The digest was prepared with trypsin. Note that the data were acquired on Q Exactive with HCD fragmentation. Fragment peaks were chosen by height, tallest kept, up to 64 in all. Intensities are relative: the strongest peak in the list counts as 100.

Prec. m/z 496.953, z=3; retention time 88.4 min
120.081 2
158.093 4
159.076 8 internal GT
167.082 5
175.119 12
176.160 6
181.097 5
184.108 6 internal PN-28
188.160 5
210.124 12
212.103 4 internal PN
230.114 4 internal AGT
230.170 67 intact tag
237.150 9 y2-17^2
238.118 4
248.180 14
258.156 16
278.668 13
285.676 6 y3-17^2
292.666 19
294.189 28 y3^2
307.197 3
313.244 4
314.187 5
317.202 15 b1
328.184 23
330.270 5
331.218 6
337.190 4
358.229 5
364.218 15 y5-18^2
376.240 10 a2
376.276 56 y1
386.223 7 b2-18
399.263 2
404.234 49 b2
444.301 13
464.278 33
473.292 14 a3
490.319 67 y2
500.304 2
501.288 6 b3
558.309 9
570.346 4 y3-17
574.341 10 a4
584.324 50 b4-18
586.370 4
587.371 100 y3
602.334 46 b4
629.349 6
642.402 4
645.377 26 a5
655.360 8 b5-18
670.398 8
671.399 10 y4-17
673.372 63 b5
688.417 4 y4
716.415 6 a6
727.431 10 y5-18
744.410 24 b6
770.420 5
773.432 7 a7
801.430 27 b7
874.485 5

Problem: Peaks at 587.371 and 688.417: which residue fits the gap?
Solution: The interval measures 101.046 and matches threonine (T), residue mass 101.048.

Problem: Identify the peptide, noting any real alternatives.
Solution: [+229.1629]-SSPTAAGTPNK[+229.1629]
Certainty: high

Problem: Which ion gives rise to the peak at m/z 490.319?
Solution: The ion y2 accounts for m/z 490.319: the last 2 residues (NK), charge 1+.

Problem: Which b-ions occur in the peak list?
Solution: b1, b2, b3, b4, b5, b6 and b7.

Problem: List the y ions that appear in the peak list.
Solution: y1, y2, y3 and y4.